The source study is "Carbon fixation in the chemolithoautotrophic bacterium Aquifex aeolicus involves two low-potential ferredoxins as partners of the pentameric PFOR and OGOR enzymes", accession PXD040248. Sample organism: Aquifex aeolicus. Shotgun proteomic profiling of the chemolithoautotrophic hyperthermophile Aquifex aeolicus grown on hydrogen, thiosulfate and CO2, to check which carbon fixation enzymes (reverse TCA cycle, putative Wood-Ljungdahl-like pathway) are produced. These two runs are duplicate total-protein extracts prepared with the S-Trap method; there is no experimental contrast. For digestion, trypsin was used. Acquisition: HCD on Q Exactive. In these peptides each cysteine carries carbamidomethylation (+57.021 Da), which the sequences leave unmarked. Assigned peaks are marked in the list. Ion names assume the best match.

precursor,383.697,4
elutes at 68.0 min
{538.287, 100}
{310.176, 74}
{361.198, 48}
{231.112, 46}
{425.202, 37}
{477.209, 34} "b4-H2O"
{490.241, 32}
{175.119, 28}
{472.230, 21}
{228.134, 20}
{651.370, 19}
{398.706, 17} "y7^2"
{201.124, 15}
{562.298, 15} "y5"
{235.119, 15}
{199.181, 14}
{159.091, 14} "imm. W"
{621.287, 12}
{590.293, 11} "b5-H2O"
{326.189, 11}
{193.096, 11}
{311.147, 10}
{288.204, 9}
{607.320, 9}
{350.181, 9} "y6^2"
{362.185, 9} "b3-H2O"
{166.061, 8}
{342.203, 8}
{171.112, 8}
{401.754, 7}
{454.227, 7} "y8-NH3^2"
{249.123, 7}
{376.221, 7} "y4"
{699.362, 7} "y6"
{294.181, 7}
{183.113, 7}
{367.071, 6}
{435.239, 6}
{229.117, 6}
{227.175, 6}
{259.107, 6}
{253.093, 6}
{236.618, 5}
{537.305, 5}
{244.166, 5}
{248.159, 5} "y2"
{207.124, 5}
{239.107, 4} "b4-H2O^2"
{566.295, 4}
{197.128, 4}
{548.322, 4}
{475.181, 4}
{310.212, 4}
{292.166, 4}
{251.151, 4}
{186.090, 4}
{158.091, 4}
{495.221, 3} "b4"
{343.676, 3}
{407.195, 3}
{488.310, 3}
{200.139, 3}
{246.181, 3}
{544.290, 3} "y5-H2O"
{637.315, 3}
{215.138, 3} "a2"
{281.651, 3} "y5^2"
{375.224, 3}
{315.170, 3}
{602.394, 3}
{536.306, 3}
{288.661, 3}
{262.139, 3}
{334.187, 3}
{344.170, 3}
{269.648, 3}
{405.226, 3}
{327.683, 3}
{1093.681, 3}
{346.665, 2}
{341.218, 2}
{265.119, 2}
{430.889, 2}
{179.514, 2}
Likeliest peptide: ELHDLQPHWGATK
Confidence in the match: 99%
Other possibilities: none in contention
PTMs: none; Formula: C69H102N20O20; Share of listed intensity explained: 17%; Bonds covered: 6 of 12; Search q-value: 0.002; From protein: Large ribosomal subunit protein uL15 (rplO, O67561); Neutral mass: 1530.759 Da; Peptide ends: one end was not made by the enzyme; Residues whose order the peaks leave open: E1-D4, L5-Q6, G10-A11, T12-K13